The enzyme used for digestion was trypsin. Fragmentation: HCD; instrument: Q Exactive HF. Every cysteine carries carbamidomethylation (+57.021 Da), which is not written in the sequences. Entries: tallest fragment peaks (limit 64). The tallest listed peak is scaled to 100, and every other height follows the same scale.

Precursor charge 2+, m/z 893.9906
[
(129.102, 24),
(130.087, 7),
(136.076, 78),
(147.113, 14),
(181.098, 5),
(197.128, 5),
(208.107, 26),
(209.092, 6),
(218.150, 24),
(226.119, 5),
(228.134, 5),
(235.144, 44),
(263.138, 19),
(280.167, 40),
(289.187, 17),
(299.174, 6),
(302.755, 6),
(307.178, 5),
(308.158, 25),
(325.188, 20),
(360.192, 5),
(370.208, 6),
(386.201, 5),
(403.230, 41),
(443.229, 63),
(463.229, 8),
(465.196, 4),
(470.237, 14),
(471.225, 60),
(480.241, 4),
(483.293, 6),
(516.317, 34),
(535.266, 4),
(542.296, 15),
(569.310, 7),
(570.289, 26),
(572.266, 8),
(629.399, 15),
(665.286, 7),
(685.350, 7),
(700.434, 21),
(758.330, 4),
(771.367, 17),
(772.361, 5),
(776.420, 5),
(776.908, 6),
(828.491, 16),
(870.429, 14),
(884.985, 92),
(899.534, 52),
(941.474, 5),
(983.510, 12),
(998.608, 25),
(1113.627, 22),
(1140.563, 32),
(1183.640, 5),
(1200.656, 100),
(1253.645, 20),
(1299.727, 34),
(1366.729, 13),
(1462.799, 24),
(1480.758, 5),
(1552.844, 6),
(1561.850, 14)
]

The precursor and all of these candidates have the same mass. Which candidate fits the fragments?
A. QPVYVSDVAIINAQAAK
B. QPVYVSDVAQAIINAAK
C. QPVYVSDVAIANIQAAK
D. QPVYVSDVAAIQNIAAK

Option B, QPVYVSDVAQAIINAAK.

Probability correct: 99%
Peak assignments: y1 +K (147.113), y2 +A (218.150), y3 +A (289.187), y4 +N (403.230), y5 +I (516.317), y6 +I (629.399), y7 +A (700.434), y8 +Q (828.491), y9 +A (899.534), y10 +V (998.608), y11 +D (1113.627), y12 +S (1200.656), y13 +V (1299.727), y14 +Y (1462.799), y15 +V (1561.850), b2 +QP (226.119), b3 +V (325.188), y1-18 (129.102), y1-17 (130.087), y4-17 (386.201), y12-17 (1183.640), b2-18 (208.107), b2-17 (209.092), b3-18 (307.178), b3-17 (308.158), b4-18 (470.237), b4-17 (471.225), b5-18 (569.310), b5-17 (570.289), b7-18 (771.367), b8-18 (870.429), b9-18 (941.474), b11-18 (1140.563), b12-18 (1253.645), b13-18 (1366.729), parent-18^2 (884.985), int. PV (197.128), int. IN (228.134), int. VY-28 (235.144), int. VY (263.138), int. VAQ (299.174), int. PVY (360.192), int. VAQA (370.208), int. YVSD (465.196), Y immonium (136.076)